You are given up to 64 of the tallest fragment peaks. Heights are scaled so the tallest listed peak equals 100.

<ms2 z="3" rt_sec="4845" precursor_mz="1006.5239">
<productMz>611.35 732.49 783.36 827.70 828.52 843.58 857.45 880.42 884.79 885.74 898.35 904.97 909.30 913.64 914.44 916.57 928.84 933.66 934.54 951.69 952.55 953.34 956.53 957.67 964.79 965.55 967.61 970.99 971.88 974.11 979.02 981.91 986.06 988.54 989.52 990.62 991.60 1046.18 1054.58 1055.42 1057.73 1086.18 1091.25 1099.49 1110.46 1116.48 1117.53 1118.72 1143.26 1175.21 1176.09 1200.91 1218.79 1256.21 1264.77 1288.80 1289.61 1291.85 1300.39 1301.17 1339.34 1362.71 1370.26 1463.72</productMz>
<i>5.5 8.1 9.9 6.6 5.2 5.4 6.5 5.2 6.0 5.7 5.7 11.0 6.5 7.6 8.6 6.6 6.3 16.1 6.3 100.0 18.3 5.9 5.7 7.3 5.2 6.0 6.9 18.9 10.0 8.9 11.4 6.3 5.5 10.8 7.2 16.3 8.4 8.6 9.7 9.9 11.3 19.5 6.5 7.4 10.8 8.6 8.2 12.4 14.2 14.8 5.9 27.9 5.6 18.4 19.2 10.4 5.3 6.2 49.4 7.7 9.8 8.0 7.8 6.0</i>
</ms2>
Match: YAAIAQDNGLVPIVEPEILLDGDHGIER [90%]
Calculated monoisotopic mass: 3016.5506 Da
Mass error: -0.2 ppm
Explained intensity: 42%
Bonds covered: 12 of 27
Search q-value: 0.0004
Measured neutral mass: 3016.550 Da
Residues the ladder does not order: Y1-A3, L10-V11, P12-E15, P16-L20, G22-D23, H24-R28
Identified fragments: 611.35 [y5], 732.49 [y13^2+], 783.36 [y7], 880.42 [y8-H2O], 898.35 [y8], 904.97 [y25^3+], 951.69 [y17^2+], 1057.73 [y19^2+], 1086.18 [y20^2+], 1099.49 [b11-NH3], 1116.48 [b11], 1143.26 [y21^2+], 1200.91 [y22^2+], 1264.77 [y23^2+], 1300.39 [y24^2+], 1463.72 [y13]

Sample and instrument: Digestion: trypsin. Precursors were fragmented using CID. Low-resolution MS/MS; allow 0.5 m/z on fragment masses.